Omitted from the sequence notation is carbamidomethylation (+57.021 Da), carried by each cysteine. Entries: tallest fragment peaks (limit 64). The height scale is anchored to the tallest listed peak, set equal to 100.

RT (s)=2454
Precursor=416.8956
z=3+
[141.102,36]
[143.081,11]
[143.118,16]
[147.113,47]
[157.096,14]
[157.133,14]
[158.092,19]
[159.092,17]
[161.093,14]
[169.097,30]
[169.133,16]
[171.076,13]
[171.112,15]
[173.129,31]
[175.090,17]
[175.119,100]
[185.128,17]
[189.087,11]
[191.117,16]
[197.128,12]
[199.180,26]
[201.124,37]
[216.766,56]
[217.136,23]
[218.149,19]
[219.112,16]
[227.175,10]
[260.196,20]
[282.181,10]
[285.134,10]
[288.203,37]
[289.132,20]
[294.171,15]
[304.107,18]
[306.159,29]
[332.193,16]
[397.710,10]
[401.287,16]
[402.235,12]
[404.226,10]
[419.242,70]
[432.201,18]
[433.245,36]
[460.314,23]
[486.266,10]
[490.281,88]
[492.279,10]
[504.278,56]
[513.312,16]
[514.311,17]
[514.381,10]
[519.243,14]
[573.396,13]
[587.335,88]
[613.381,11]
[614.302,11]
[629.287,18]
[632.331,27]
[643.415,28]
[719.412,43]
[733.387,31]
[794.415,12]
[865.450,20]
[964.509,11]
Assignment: FFHSLLATNAK
Confidence: 0.99
Modifications: none | Chemical formula: C59H89N15O15 | Share of listed intensity explained: 19% | Bonds covered: 8 of 10 | Observed mass: 1247.665 Da | Stretches of unproven order: F1-H3
Ions assigned: 147.113 -> y1, 218.149 -> y2, 332.193 -> y3, 433.245 -> y4, 504.278 -> y5, 432.201 -> b3, 519.243 -> b4, 632.331 -> b5, 201.124 -> y2-NH3, 486.266 -> y5-H2O, 614.302 -> b5-H2O

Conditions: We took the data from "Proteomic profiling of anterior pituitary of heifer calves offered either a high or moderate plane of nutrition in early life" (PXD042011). The biological source of the sample is Bos taurus. Recorded for this sample: material: anterior pituitary; time: 21 weeks of age. Digestion: trypsin. Data were collected with HCD fragmentation on Q Exactive HF.